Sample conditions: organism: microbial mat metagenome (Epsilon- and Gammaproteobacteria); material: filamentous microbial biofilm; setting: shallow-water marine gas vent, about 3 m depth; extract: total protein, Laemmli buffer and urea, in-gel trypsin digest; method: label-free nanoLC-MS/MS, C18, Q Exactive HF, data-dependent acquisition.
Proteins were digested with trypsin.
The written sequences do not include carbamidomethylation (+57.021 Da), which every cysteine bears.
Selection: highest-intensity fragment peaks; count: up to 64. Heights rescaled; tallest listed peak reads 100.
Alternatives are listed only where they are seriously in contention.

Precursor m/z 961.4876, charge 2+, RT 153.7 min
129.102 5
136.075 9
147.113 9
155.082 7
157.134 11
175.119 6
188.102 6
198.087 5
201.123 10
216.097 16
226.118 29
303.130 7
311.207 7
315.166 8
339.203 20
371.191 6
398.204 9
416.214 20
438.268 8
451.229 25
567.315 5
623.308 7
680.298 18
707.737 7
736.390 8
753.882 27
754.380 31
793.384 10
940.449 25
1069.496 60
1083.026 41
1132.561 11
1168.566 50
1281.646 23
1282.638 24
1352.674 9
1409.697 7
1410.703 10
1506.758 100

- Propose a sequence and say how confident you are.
  LSNTPGALVEFLNDFER
How sure: 99%
Runners-up: none close

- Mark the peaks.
  int(PG): 155.08
y1: 175.12
int(NT-CO): 188.10
int(NT-H2O): 198.09
b2: 201.12
int(NT): 216.10
int(PGA): 226.12
int(SNT): 303.13
b3: 315.17
int(PGAL): 339.20
b4-H2O: 398.20
b4: 416.21
int(PGALV): 438.27
y3: 451.23
int(PGALVE): 567.32
b7-H2O: 623.31
y5: 680.30
y13 2+: 753.88
y13 2+ M+1: 754.38
y6: 793.38
y7: 940.45
y8: 1069.50
y9: 1168.57
y10: 1281.65
y10 M+1: 1282.64
y11: 1352.67
y12: 1409.70
y12 M+1: 1410.70
y13: 1506.76

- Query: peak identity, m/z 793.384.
  m/z 793.384 is assigned as y6, that is, the last 6 residues (LNDFER), charge 1+.